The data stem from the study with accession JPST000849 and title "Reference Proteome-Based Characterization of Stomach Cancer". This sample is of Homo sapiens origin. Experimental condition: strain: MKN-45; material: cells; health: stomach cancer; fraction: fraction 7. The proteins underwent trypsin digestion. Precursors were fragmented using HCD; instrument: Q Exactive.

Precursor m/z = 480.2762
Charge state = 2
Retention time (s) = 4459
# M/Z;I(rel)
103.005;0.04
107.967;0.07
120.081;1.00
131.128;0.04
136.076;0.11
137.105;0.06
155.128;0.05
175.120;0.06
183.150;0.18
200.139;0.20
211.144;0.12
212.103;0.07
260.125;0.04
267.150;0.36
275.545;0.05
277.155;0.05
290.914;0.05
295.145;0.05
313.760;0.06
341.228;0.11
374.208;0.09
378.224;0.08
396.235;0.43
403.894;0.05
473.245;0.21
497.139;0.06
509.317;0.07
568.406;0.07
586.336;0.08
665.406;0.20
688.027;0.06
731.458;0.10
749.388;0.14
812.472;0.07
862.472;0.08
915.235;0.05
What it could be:
1) FFGVIPSGK(+8.01) (very strong, 99%)
Modified residues: a heavy SILAC label on K9; Molecular formula: C41[13C]6H70N8[15N]2O11; Intensity explained: 57%; Taxon: Homo sapiens; Observed mass: 958.538 Da; Order not fixed by the main ion series: G3-V4, P6-G8
Assignments:
ion	m/z
y1 +K(+8.01)	155.128
y4 +PSG	396.235
y5 +I	509.317
y7 +GV	665.406
y8 +F	812.472
b2 +FF	295.145
y4-18	378.224
a2	267.150
IP-28 internal	183.150
IP internal	211.144
imm(F)	120.081